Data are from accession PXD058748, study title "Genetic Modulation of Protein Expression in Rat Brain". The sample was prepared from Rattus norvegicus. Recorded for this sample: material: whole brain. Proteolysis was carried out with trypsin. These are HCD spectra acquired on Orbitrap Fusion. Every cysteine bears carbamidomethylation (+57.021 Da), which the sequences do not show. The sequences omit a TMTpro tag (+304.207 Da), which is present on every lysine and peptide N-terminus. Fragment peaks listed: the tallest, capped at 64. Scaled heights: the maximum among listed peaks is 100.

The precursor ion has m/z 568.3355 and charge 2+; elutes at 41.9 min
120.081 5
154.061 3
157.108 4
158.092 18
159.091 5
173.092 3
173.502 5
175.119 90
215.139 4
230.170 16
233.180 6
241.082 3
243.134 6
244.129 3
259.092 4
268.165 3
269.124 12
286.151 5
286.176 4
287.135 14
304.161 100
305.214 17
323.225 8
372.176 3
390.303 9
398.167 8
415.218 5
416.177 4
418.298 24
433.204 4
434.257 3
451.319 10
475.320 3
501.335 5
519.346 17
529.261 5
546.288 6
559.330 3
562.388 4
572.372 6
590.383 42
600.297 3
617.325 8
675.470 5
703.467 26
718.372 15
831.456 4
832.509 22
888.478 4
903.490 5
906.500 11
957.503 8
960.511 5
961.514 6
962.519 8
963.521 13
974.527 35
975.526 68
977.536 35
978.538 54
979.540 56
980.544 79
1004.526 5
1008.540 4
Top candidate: LTALEER
Confidence in the match: highly likely, 90%
Next best: ITALEER - less likely, 10%
Mods: only the fixed ones | Monoisotopic mass: 1134.6569 Da | Precursor mass error: -0.4 ppm | Intensity explained: 50% | Observed mass: 1134.656 Da | Residues the ladder does not order: none
Peaks accounted for, taking the likeliest candidate: {"304.161": "y2", "175.119": "y1", "590.383": "b3", "703.467": "b4", "418.298": "b1", "832.509": "b5", "158.092": "y1-NH3", "305.214": "whole tag", "519.346": "b2", "718.372": "y6", "287.135": "y2-NH3", "390.303": "a1", "617.325": "y5", "572.372": "b3-H2O", "243.134": "int LE", "546.288": "y4", "286.151": "y2-H2O", "529.261": "y4-NH3", "415.218": "int TALE", "675.470": "a4", "501.335": "b2-H2O", "286.176": "int TAL", "433.204": "y3", "157.108": "y1-H2O", "259.092": "int EE", "215.139": "int LE-CO", "562.388": "a3", "416.177": "y3-NH3", "559.330": "p-H2O++", "268.165": "int TAL-H2O", "600.297": "y5-NH3", "173.092": "int TA", "241.082": "int EE-H2O", "372.176": "int LEE"}